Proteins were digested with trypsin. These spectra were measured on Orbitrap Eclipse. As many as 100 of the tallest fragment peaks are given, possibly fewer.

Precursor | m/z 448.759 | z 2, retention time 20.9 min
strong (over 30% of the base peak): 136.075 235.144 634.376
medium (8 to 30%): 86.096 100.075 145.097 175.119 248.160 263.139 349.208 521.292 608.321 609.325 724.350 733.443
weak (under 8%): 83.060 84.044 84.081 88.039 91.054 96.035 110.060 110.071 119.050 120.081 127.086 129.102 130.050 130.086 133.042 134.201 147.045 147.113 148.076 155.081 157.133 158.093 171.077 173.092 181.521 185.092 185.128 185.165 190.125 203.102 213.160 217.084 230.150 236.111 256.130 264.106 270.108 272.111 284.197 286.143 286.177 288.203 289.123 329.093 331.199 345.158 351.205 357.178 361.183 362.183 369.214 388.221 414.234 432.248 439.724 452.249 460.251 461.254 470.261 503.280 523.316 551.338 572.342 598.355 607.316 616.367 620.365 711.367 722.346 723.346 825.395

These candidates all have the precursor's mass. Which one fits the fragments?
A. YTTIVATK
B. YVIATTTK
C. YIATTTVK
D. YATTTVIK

B, that is, YVIATTTK.

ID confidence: 99%
Fragment matches: Imm-Y = 136.075, a2 = 235.144, y6 = 634.376, y5 = 521.292, Imm-L/I = 86.096, b2 = 263.139, y3 = 349.208, y2 = 248.160, y7 = 733.443, int AT-CO = 145.097, y1-H2O = 129.102, int AT = 173.092, y1 = 147.113, int AT-H2O = 155.081, Imm-K-NH3 = 84.081, y6-H2O = 616.367, int IA = 185.128, y5-H2O = 503.280, y2-H2O = 230.150, int VI-CO = 185.165, int IAT = 286.177, y1-NH3 = 130.086, int TT-H2O = 185.092, int VI = 213.160, int IA-CO = 157.133, y3-H2O = 331.199, int TT = 203.102, int VIA = 284.197, y4-H2O = 432.248